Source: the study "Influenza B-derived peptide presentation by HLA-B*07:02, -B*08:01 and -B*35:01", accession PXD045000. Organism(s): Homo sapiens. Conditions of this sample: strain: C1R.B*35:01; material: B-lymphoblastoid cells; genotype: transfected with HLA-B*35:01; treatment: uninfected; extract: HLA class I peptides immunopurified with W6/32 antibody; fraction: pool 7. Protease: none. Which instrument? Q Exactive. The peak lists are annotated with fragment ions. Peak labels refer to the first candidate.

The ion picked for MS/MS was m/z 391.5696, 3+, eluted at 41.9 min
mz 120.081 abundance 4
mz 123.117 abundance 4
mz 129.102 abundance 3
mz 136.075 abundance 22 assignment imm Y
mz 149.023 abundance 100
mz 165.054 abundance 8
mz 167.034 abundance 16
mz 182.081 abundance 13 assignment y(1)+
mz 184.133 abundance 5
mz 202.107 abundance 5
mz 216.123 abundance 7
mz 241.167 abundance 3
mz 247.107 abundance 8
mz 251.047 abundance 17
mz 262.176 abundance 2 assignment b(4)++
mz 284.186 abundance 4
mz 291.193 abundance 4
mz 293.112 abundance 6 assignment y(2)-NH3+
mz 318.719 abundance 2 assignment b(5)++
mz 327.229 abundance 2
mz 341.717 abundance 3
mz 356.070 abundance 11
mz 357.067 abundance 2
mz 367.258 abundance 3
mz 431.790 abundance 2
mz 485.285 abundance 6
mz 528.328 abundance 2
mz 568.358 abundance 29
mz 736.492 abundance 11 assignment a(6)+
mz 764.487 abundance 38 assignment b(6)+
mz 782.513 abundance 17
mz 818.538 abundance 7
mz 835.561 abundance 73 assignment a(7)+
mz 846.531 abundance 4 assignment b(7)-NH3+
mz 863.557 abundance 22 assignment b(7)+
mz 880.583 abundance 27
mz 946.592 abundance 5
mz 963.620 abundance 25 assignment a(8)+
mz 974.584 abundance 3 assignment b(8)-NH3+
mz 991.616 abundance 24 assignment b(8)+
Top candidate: RPIRLQVQY
Match probability: 99%
Next best: -
Modified residues: none
Formula: C53H89N17O13
Intensity explained: 45%
Protein match: Regulator of nonsense transcripts 1 (UPF1, Q92900)
Species: Homo sapiens
Residues the ladder does not order: R1-R4